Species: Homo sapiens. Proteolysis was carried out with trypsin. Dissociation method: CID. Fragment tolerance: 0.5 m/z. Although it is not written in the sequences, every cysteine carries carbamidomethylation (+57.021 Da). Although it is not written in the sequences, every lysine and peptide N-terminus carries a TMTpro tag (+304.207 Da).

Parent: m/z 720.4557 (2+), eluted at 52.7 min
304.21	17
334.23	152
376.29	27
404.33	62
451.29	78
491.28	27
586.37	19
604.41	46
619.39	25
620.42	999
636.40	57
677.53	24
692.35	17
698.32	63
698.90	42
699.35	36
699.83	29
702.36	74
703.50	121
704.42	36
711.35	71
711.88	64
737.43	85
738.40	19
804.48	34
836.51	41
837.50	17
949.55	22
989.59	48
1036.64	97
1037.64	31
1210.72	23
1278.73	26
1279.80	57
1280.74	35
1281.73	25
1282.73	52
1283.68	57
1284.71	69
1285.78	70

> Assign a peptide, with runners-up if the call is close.
VSLVTGQK [0.99]

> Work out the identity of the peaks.
703.50 (b4), 1036.64 (y7), 737.43 (y4), 451.29 (y1), 711.35 (prec-H2O++), 404.33 (b1), 636.40 (y3), 989.59 (b7), 604.41 (b3), 836.51 (y5), 704.42 (b4 iso1), 804.48 (b5), 1037.64 (y7 iso1), 491.28 (b2), 376.29 (a1), 619.39 (y3-NH3), 949.55 (y6), 586.37 (b3-H2O), 738.40 (y4 iso1), 837.50 (y5 iso1)

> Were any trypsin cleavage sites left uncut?
No missed cleavages.

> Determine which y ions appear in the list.
y1, y3, y4, y5, y6 and y7.

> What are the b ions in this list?
b1, b2, b3, b4, b5 and b7.